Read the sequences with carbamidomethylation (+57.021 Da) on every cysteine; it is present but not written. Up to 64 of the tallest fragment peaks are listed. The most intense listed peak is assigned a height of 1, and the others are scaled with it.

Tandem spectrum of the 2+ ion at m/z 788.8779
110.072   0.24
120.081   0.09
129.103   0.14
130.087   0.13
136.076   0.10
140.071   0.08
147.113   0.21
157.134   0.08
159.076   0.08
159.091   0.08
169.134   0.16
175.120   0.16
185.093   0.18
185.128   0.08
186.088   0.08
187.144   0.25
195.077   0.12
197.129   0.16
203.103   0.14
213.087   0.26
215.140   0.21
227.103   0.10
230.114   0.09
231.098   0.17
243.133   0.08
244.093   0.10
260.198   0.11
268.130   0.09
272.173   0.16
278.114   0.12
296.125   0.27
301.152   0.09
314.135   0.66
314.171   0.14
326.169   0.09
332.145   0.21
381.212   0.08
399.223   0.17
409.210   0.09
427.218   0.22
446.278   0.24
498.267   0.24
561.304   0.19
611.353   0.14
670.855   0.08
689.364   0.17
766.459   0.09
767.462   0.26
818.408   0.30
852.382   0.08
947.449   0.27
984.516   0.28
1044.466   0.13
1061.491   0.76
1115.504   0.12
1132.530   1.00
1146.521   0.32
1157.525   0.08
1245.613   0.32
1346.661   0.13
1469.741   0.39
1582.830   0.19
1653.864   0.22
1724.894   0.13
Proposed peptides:
1. ETTLANEEQDWLK, 0.99
Calculated mass: 1575.7417 Da
Share of listed intensity explained: 57%
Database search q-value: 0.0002
From protein: histidine kinase (rcsC, A0ABY3YXY5)
Location: 1098-1110
Taxon: Streptomyces rimosus
Observed mass: 1575.741 Da
Fragment assignments:
- y1, 147.113
- y2, 260.198
- y3, 446.278
- y4, 561.304
- y5, 689.364
- y6, 818.408
- y7, 947.449
- y8, 1061.491
- y9, 1132.530
- y10, 1245.613
- y11, 1346.661
- b2, 231.098
- b3, 332.145
- y1-H2O, 129.103
- y1-NH3, 130.087
- y8-NH3, 1044.466
- y9-NH3, 1115.504
- b2-H2O, 213.087
- b3-H2O, 314.135
- b4-H2O, 427.218
- a2, 203.103
- int(LA-CO), 157.134
- int(LA), 185.128
- int(AN), 186.088
- int(TL-CO), 187.144
- int(TL-H2O), 197.129
- int(TL), 215.140
- int(NE), 244.093
- imm W, 159.091

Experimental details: Sample origin: Streptomyces rimosus subsp. rimosus. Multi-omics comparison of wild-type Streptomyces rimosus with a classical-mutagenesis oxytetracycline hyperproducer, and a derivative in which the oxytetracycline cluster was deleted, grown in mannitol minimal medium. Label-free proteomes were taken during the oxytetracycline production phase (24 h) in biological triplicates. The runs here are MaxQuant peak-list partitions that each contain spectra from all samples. Recorded for this sample: material: cells. For digestion, trypsin was used. For these measurements the instrument was Q Exactive HF. Processing: isotope clusters collapsed and converted to charge 1; other peaks left as measured.